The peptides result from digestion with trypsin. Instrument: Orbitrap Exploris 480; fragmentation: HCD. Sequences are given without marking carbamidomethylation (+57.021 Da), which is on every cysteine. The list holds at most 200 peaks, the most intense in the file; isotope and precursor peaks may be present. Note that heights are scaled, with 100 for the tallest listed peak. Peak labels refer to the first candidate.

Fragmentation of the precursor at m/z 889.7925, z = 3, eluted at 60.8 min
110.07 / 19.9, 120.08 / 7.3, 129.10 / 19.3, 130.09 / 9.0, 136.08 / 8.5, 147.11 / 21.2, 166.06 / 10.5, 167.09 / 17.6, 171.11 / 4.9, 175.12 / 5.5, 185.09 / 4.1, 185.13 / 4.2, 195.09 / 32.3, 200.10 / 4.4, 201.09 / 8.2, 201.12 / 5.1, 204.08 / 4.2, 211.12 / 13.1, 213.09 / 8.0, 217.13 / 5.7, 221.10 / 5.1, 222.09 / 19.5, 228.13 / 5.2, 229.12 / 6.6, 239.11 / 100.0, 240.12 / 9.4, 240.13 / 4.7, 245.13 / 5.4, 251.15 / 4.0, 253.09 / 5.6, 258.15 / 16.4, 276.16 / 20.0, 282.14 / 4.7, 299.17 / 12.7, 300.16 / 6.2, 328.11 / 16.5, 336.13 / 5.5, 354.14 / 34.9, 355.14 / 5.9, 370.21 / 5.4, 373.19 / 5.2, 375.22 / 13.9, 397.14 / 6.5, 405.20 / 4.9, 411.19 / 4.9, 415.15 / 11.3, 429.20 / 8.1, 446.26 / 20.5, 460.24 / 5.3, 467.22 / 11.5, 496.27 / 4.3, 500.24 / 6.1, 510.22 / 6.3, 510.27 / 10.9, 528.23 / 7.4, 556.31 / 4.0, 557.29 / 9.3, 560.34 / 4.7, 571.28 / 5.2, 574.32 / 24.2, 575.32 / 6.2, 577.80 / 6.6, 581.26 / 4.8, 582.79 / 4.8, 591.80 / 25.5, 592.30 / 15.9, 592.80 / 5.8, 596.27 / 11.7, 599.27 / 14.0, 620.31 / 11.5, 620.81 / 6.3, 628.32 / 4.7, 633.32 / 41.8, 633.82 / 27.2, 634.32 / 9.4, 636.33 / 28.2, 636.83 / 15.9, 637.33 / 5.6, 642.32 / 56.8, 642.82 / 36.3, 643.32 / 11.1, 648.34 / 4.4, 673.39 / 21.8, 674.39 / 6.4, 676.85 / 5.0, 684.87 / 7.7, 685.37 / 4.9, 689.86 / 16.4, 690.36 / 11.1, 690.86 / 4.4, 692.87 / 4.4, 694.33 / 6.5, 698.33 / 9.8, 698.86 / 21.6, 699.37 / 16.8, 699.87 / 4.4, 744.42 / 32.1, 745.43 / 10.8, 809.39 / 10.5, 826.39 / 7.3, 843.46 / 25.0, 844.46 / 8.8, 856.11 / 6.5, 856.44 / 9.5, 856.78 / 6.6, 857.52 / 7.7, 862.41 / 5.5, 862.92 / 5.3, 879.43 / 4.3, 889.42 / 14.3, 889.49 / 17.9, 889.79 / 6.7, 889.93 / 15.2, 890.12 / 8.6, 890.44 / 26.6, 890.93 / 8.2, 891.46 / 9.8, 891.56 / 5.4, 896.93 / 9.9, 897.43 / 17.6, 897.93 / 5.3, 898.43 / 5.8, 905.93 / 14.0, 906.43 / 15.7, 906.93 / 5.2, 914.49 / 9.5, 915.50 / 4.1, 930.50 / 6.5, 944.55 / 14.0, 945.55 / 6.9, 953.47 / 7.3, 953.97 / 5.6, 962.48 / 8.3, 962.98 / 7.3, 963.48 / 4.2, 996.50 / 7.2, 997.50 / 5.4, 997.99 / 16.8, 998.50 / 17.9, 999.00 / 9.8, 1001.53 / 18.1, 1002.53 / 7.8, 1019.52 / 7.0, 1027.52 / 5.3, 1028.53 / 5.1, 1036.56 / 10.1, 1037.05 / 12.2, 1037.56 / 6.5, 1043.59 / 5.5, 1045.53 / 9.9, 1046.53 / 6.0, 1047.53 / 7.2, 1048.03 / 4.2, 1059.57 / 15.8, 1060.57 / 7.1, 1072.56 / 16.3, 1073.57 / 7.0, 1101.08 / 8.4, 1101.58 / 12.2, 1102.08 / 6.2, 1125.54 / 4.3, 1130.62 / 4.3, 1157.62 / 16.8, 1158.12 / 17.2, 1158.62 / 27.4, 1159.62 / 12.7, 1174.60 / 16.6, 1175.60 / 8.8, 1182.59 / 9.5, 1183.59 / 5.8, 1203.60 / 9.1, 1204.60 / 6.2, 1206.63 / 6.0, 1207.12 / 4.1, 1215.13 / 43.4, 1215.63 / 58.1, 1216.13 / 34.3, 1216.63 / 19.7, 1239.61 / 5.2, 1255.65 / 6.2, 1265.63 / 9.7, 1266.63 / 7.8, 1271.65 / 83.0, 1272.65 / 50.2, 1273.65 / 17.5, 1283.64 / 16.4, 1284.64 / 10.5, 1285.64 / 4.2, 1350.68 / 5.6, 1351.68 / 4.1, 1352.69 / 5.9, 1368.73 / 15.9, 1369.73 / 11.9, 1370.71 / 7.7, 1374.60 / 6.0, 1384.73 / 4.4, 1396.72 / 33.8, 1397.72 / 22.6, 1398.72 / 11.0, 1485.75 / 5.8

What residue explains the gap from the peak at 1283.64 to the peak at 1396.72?
That is a gap of 113.08, so it matches leucine or isoleucine (L/I) (residue mass 113.08).

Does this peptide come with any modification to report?
No, none.

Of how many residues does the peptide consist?
The peptide is 24 residues long.

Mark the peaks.
  110.07 H immonium
  129.10 y1-H2O
  130.09 y1-NH3
  136.08 Y immonium
  147.11 y1
  171.11 int AV
  185.09 int PD-CO
  185.13 int LA
  200.10 int QA
  201.12 int SL
  211.12 a2
  213.09 int PD
  221.10 b2-H2O
  228.13 int VQ
  229.12 int DL
  239.11 b2
  240.12 b2 M+1
  253.09 int HD
  258.15 y2-H2O
  276.16 y2
  282.14 int LEG-H2O
  299.17 int AVQ
  300.16 int LEG
  328.11 int PDD
  336.13 b3-H2O
  354.14 b3
  355.14 b3 M+1
  370.21 int AVQA
  375.22 y3
  405.20 b7++
  415.15 int PDDS
  446.26 y4
  467.22 b4
  510.27 b9++
  528.23 int PDDSL
  556.31 y5-H2O
  557.29 y5-NH3
  574.32 y5
  575.32 y5 M+1
  582.79 b10-H2O++
  591.80 b10++
  592.30 b10++ M+1
  592.80 b10++ M+2
  596.27 b5
  599.27 int PDDSLA
  633.32 b11-H2O++
  633.82 b11-H2O++ M+1
  634.32 b11-H2O++ M+2
  636.33 y12++
  636.83 y12++ M+1
  637.33 y12++ M+2
  642.32 b11++
  642.82 b11++ M+1
  643.32 b11++ M+2
  673.39 y6
  674.39 y6 M+1
  689.86 b12-H2O++
  690.36 b12-H2O++ M+1
  690.86 b12-H2O++ M+2
  692.87 y13++
  698.86 b12++
  699.37 b12++ M+1
  699.87 b12++ M+2
  744.42 y7
  745.43 y7 M+1
  809.39 b7
  856.11 y23+++
  856.44 y23+++ M+1
  856.78 y23+++ M+2
  857.52 y8
  862.41 b15++
  862.92 b15++ M+1
  889.79 prec+++
  896.93 b16-H2O++
  897.43 b16-NH3++
  897.93 b16-NH3++ M+1
  898.43 b16-NH3++ M+2
  905.93 b16++
  906.43 b16++ M+1
  906.93 b16++ M+2
  953.47 b17-H2O++
  953.97 b17-H2O++ M+1
  962.48 b17++
  962.98 b17++ M+1
  963.48 b17++ M+2
  997.99 b18++
  998.50 b18++ M+1
  999.00 b18++ M+2
  1001.53 b9-H2O
  1002.53 b9-H2O M+1
  1019.52 b9
  1036.56 y19++
  1037.05 y19++ M+1
  1037.56 y19++ M+2
  1047.53 b19++
  1048.03 b19++ M+1
  1059.57 y10
  1060.57 y10 M+1
  1101.08 y20++
  1101.58 y20++ M+1
  1102.08 y20++ M+2
  1157.62 y21++
  1158.12 y21++ M+1
  1158.62 y21++ M+2
  1174.60 y11
  1175.60 y11 M+1
  1182.59 b10
  1183.59 b10 M+1
  1206.63 y22-NH3++
  1207.12 y22-NH3++ M+1
  1215.13 y22++
  1215.63 y22++ M+1
  1216.13 y22++ M+2
  1216.63 y22++ M+3
  1255.65 a11
  1265.63 b11-H2O
  1266.63 b11-H2O M+1
  1271.65 y12
  1272.65 y12 M+1
  1273.65 y12 M+2
  1283.64 b11
  1284.64 b11 M+1
  1285.64 b11 M+2
  1368.73 a12
  1369.73 a12 M+1
  1384.73 y13
  1396.72 b12
  1397.72 b12 M+1
  1398.72 b12 M+2

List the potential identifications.
THDLEGRPLYTLPDDSLAVQAVEK - confident, 99%